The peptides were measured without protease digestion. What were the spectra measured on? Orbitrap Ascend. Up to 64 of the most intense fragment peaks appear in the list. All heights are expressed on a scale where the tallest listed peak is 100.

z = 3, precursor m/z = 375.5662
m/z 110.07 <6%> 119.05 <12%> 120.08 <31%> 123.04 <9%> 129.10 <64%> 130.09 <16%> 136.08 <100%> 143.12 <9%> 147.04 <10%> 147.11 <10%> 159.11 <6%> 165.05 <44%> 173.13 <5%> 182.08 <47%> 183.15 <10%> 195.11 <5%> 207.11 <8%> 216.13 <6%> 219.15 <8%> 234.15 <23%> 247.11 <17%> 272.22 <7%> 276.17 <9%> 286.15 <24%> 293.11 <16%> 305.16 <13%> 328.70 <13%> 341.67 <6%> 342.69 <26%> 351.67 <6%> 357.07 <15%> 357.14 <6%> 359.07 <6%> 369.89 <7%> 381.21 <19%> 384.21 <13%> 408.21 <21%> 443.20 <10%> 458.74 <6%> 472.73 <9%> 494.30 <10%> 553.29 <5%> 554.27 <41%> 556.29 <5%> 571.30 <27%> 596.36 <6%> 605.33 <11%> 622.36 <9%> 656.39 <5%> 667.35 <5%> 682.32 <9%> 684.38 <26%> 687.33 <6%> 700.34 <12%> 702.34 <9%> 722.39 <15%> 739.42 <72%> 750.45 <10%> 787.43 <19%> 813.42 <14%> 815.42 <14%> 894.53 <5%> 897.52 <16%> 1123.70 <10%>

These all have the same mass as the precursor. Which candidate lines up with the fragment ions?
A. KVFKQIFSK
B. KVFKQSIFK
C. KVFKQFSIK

Choice A (KVFKQIFSK).

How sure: 0.99
Assigned peaks: 147.11 [y1], 234.15 [y2], 381.21 [y3], 494.30 [y4], 622.36 [y5], 750.45 [y6], 897.52 [y7], 129.10 [y1-H2O], 130.09 [y1-NH3], 216.13 [y2-H2O], 605.33 [y5-NH3], 369.89 [prec-NH3+++], 120.08 [imm(F)]